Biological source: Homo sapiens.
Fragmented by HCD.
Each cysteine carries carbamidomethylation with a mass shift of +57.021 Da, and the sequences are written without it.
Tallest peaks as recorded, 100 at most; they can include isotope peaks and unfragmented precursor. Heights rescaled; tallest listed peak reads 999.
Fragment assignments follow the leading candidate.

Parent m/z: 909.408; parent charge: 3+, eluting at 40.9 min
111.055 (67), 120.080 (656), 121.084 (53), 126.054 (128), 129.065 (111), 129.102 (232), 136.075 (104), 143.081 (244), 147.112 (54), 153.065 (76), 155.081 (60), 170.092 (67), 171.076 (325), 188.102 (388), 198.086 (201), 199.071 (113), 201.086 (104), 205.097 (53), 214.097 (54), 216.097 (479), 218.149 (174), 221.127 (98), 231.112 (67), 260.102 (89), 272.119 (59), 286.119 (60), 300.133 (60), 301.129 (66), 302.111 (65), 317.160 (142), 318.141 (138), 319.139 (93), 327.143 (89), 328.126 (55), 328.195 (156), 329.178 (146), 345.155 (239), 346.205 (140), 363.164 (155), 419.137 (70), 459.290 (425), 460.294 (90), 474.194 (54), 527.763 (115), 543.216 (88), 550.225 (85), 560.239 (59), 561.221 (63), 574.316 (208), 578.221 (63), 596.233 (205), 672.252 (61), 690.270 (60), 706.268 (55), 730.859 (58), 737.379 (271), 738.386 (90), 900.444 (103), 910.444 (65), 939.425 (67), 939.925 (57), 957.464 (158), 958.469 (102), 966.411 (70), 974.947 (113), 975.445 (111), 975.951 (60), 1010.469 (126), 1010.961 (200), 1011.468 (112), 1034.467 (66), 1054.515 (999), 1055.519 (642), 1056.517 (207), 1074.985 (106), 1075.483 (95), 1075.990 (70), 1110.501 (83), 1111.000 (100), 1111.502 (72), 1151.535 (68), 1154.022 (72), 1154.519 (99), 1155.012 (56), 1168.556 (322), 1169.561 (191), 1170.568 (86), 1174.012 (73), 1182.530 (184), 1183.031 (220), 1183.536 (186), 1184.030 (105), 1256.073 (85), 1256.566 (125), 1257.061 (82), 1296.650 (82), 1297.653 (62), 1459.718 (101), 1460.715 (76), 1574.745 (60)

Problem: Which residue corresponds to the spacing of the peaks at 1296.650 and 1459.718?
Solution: The two peaks differ by 163.068; this matches tyrosine (Y), residue mass 163.063.

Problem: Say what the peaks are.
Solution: 147.112 [y(1)], 218.149 [y(2)], 346.205 [y(3)], 459.290 [y(4)], 574.316 [y(5)], 737.379 [y(6)], 900.444 [y(7)], 957.464 [y(8)], 1054.515 [y(9)], 527.763 [y(9)²⁺], 1168.556 [y(10)], 1296.650 [y(11)], 1459.718 [y(12)], 1574.745 [y(13)], 939.425 [y(16)²⁺], 974.947 [y(17)²⁺], 1010.469 [y(18)²⁺], 1074.985 [y(19)²⁺], 1110.501 [y(20)²⁺], 1154.022 [y(21)²⁺], 1182.530 [y(22)²⁺], 1256.073 [y(23)²⁺], 216.097 [b(2)], 363.164 [b(3)], 129.102 [y(1)-H2O], 328.195 [y(3)-H2O], 329.178 [y(3)-NH3], 1151.535 [y(10)-NH3], 1174.012 [y(22)-NH3²⁺], 198.086 [b(2)-H2O], 199.071 [b(2)-NH3], 345.155 [b(3)-H2O], 560.239 [b(6)-H2O], 690.270 [b(7)-NH3], 188.102 [a(2)], 143.081 [internal AA], 155.081 [internal PG], 201.086 [internal AE], 205.097 [internal FG], 318.141 [internal PGY], 419.137 [internal TSDD], 596.233 [internal PGYYD], 120.080 [imm. F], 136.075 [imm. Y], 121.084 [imm. F M+1], 460.294 [y(4) M+1], 738.386 [y(6) M+1], 939.925 [y(16)²⁺ M+1], 958.469 [y(8) M+1], 975.445 [y(17)²⁺ M+1], 975.951 [y(17)²⁺ M+2], 1055.519 [y(9) M+1], 1056.517 [y(9) M+2], 1075.483 [y(19)²⁺ M+1], 1075.990 [y(19)²⁺ M+2], 1111.000 [y(20)²⁺ M+1], 1111.502 [y(20)²⁺ M+2], 1154.519 [y(21)²⁺ M+1], 1155.012 [y(21)²⁺ M+2], 1169.561 [y(10) M+1], 1170.568 [y(10) M+2], 1183.031 [y(22)²⁺ M+1], 1183.536 [y(22)²⁺ M+2], 1184.030 [y(22)²⁺ M+3], 1256.566 [y(23)²⁺ M+1], 1257.061 [y(23)²⁺ M+2], 1297.653 [y(11) M+1], 1460.715 [y(12) M+1]

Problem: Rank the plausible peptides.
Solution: NTFGSAEAATSDDYKNPGYYDIQAK
Probability: 0.99
Also possible: none

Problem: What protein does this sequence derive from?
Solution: Intelectin-1 (ITLN1, Q8WWA0), residues 121 to 145 (other genes whose proteins hold it: 1).

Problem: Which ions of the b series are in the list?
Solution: b2 and b3.